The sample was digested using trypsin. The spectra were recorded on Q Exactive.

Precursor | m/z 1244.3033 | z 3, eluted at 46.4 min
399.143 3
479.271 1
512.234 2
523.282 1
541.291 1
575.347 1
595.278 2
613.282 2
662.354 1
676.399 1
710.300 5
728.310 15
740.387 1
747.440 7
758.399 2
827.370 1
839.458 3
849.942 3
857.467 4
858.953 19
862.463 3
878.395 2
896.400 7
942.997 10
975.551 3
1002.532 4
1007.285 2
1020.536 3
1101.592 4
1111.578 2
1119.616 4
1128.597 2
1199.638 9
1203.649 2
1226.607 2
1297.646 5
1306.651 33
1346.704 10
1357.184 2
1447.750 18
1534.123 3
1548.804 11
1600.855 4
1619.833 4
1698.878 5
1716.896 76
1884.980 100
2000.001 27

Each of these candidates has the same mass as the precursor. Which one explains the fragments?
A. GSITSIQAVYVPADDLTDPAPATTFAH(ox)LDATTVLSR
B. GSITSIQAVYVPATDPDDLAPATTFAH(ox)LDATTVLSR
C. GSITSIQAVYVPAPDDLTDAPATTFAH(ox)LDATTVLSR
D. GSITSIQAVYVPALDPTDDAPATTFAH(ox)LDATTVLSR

A

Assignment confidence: 90%
What each peak is: {"y5+": 575.347, "y6+ +T": 676.399, "y7+ +A": 747.440, "y8+ +D": 862.463, "y9+ +L": 975.551, "y10+ +H(ox)": 1128.597, "y11+ +A": 1199.638, "y12+ +F": 1346.704, "y13+ +T": 1447.750, "y14+ +T": 1548.804, "y15+ +A": 1619.833, "y16+ +P": 1716.896, "y16++": 858.953, "y18+ +PA": 1884.980, "y18++": 942.997, "y19+ +D": 2000.001, "y25++": 1306.651, "b8+": 758.399, "b9+ +V": 857.467, "b10+ +Y": 1020.536, "b11+ +V": 1119.616, "y9-H2O++": 479.271, "y10-NH3+": 1111.578, "y16-H2O+": 1698.878, "y16-H2O++": 849.942, "y25-H2O++": 1297.646, "b6-H2O+": 541.291, "b8-H2O+": 740.387, "b9-H2O+": 839.458, "b10-H2O+": 1002.532, "b11-H2O+": 1101.592, "PADDL internal": 512.234, "PADDLT internal": 613.282}